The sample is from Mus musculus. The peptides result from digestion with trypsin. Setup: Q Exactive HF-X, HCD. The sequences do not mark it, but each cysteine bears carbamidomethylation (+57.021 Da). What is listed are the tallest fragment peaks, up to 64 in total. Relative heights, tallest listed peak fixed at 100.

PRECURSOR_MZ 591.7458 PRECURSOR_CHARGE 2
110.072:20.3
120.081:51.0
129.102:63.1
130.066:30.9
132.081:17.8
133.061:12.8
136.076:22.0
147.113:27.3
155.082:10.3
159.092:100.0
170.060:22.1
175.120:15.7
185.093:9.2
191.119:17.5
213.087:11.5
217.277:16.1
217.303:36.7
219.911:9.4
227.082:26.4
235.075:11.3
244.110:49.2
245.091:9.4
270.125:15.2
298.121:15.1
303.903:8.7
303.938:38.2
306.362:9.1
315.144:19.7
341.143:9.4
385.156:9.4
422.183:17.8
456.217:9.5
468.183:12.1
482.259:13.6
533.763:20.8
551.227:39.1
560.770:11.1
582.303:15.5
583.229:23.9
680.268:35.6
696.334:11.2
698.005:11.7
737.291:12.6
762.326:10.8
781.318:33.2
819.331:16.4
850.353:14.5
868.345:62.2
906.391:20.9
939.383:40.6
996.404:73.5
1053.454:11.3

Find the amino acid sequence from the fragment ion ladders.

A precursor at m/z 591.7458 with charge 2+ means a neutral mass of 1181.477 Da.

y ions: C-terminus first, starting mass water plus a proton (19.018):
y1 175.120: +156.102 = R
y3 422.183: +247.063 = a gap that could be C(+57.02) + S
y4 551.227: +129.044 = E
y5 680.268: +129.041 = E
y6 781.318: +101.050 = T
y7 868.345: +87.027 = S
y8 939.383: +71.038 = A
y9 996.404: +57.021 = G
Subtracting the last y ion from MH+: 186.08 = W

b ladder, starting at 1.007 for a proton, read from the N-terminus:
b2 244.110: +243.103 = a gap that could be D + K, or D + Q, or E + N, or G + W
b3 315.144: +71.034 = A

Reading, N- to C-terminus: WGASTEE[gap 247.063]R (unresolved stretches are given as masses).

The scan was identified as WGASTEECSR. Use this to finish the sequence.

247.063 = C[Carbamidomethyl]S (calculated 247.063)
Its calculated mass is 1181.477 Da, and the precursor gives 1181.477.

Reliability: 0.99
Interpreted peaks: 175.120 is y1; 422.183 is y3; 551.227 is y4; 680.268 is y5; 781.318 is y6; 868.345 is y7; 939.383 is y8; 996.404 is y9; 244.110 is b2; 315.144 is b3; 850.353 is y7-H2O; 583.229 is precursor-NH3²⁺; 159.092 is immonium W